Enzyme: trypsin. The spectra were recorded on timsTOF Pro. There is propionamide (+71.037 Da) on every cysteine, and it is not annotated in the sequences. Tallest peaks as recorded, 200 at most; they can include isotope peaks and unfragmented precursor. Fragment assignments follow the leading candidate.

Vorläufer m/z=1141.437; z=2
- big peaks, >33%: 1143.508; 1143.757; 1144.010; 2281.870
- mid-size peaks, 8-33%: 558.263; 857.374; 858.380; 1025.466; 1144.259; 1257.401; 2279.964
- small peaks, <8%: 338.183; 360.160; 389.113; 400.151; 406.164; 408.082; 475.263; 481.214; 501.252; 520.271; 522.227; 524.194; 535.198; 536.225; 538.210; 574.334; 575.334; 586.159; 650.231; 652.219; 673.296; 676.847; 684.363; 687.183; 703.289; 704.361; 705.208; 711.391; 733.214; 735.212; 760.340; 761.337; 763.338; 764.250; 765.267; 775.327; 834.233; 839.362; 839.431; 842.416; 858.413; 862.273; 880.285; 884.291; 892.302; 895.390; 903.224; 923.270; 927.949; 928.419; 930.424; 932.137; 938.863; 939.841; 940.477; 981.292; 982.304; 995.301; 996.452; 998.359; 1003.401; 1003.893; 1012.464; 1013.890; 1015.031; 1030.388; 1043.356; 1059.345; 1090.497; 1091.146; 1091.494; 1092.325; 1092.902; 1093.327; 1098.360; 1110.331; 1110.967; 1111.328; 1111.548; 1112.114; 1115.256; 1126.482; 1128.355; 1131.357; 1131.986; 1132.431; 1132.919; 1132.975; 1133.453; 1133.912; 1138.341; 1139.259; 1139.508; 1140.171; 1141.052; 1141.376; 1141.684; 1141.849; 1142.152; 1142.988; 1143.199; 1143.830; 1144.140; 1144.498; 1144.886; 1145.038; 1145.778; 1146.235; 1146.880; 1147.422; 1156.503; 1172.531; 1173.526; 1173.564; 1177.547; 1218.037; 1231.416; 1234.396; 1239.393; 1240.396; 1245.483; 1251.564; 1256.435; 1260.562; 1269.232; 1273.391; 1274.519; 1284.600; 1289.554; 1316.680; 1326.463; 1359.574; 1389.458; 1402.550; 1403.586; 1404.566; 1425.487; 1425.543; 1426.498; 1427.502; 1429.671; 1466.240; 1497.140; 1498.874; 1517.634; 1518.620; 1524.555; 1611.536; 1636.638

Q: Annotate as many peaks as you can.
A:
  338.183 y2
  501.252 y3
  558.263 y4
  673.296 y5
  857.374 y7
  928.419 y8
  1025.466 y9
  1172.531 y10
  1517.634 y13
  938.863 y16++
  1003.401 y17++
  406.164 b3
  535.198 b4
  650.231 b5
  765.267 b6
  880.285 b7
  995.301 b8
  1110.331 b9
  1257.401 b10
  1425.487 b12
  839.362 y7-H2O
  862.273 b7-H2O
  1092.325 b9-H2O
  1239.393 b10-H2O
  1132.431 parent-H2O++
  1132.919 parent-NH3++
  2281.870 parent
  1111.328 b9 M+1
  1173.526 y10 M+1
  1240.396 b10-H2O M+1
  1426.498 b12 M+1
  1427.502 b12 M+2

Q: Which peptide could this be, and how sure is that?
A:
1) FEEEDDDDDFPAPSDGYYR (prob. 0.99)

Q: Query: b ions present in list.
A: b3, b4, b5, b6, b7, b8, b9, b10 and b12.